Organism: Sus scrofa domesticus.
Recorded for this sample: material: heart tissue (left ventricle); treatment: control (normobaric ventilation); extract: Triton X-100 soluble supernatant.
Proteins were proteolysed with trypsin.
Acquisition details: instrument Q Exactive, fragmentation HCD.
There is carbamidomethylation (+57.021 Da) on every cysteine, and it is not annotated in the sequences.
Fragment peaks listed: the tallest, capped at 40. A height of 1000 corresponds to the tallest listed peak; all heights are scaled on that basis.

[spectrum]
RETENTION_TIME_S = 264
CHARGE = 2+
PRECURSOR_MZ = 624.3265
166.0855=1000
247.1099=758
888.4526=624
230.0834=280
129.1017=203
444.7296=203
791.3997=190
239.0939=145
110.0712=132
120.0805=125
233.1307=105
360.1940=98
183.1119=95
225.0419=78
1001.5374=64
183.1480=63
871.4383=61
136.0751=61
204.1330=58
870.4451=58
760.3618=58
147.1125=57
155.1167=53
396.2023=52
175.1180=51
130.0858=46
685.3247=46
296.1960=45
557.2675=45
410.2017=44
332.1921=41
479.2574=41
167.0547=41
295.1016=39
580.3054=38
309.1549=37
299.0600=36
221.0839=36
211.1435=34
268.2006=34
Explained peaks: 120.08 Imm-F | 129.10 y1-H2O | 130.09 y1-NH3 | 147.11 y1 | 183.11 b2-CH4SO | 183.15 internal-LP-CO | 204.13 y2 | 211.14 internal-LP | 247.11 b2 | 296.20 b3-CH4SO | 309.15 internal-PPN | 332.19 y3 | 360.19 b3 | 396.20 y7²⁺ | 410.20 internal-PPNT | 444.73 y8²⁺ | 479.26 y4 | 557.27 internal-PPNTF | 580.31 y5 | 685.32 internal-PPNTFQ | 791.40 y7 | 870.45 y8-H2O | 888.45 y8 | 1001.54 y9
Candidates:
- VM(ox)LPPNTFQGK (secure)
Mods: oxidation on M2; Elemental formula: C56H90N14O16S; Calculated mass: 1246.6380 Da; Precursor error: +0.4 ppm; Cleavages seen: 8 of 10; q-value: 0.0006